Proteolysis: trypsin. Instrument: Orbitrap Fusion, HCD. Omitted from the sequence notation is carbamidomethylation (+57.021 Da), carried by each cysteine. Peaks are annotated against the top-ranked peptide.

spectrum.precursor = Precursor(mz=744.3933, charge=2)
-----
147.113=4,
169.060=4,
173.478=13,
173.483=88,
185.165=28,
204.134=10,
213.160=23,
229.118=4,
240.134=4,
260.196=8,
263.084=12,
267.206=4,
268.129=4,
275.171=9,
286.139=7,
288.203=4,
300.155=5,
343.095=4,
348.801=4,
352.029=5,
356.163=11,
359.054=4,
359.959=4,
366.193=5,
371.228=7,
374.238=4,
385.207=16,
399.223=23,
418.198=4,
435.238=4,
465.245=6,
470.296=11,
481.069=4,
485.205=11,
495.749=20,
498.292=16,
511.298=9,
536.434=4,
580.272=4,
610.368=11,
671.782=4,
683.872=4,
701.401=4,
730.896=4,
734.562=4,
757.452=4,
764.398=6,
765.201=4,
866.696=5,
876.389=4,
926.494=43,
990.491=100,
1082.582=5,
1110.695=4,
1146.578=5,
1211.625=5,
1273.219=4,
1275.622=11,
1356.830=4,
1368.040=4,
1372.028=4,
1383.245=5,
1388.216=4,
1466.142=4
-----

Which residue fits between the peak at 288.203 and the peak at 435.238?
The distance between the peaks is 147.035, which fits the residue mass of methionine (M) with oxidation, 147.035.

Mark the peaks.
185.17: a2, 213.16: b2, 268.13: internal-EGV-H2O, 286.14: internal-EGV, 288.20: y2, 300.16: internal-IEG, 371.23: a4, 399.22: b4, 435.24: y3, 470.30: a5, 495.75: y8(2+), 498.29: b5, 764.40: y6, 926.49: y8-CH4SO, 990.49: y8, 1082.58: y10-CH4SO, 1146.58: y10, 1211.63: y11-CH4SO, 1275.62: y11

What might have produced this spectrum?
VIEGVPETLDM[Oxidation]LR (prob. 99%)

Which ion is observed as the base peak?
Peak at m/z 990.491, assigned y8: the last 8 residues (PETLDMLR), charge 1+.

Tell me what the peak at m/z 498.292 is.
At m/z 498.292 the ion is b5, which denotes the first 5 residues (VIEGV), charge 1+.

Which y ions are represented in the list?
y2, y3, y6, y8, y10 and y11.